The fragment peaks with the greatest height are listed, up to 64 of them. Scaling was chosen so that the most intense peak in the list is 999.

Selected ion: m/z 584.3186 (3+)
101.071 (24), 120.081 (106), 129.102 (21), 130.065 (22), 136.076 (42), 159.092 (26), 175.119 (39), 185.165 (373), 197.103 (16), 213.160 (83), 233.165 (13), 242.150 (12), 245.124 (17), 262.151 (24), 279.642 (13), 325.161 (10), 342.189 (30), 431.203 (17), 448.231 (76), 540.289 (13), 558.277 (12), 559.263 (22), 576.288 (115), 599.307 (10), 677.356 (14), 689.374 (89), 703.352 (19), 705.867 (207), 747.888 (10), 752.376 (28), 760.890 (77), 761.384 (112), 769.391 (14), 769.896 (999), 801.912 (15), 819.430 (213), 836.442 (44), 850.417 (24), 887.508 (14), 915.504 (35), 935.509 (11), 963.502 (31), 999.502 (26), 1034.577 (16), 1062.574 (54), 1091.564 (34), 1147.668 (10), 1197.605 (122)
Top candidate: LVQGRPTYFLQWSR
How sure: secure, 99%
Other possibilities: none
Modified residues: none
Molecular formula: C82H123N23O20
Calculated monoisotopic mass: 1749.9315 Da
Error: +1.4 ppm
Explained intensity: 91%
Bonds covered: 12 of 13
Protein match: MAM and LDL-receptor class A domain-containing protein 1 (MALRD1, A0A2B4S394)
Location: 2144-2157
Observed mass: 1749.934 Da
Ions assigned: 101.071 (Imm-Q) | 120.081 (Imm-F) | 136.076 (Imm-Y) | 159.092 (Imm-W) | 175.119 (y(1)) | 185.165 (a(2)) | 213.160 (b(2)) | 242.150 (int. LQ) | 245.124 (y(2)-NH3) | 262.151 (y(2)) | 279.642 (y(4)-H2O^2+) | 342.189 (int. QGR) | 431.203 (y(3)-NH3) | 448.231 (y(3)) | 558.277 (y(4)-H2O) | 559.263 (y(4)-NH3) | 576.288 (y(4)) | 599.307 (y(9)^2+) | 677.356 (y(10)^2+) | 689.374 (y(5)) | 705.867 (y(11)^2+) | 760.890 (y(12)-H2O^2+) | 761.384 (y(12)-NH3^2+) | 769.896 (y(12)^2+) | 819.430 (y(13)^2+) | 836.442 (y(6)) | 887.508 (a(8)) | 915.504 (b(8)) | 999.502 (y(7)) | 1034.577 (a(9)) | 1062.574 (b(9)) | 1197.605 (y(9))

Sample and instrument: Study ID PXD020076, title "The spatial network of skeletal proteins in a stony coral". Origin (species): Stylophora pistillata. The sample: material: skeleton (cleaned skeletal powder); treatment: BS3 cross-linking; extract: EDTA-soluble skeletal organic matrix. Proteins were digested with trypsin. Data acquired on Q Exactive HF.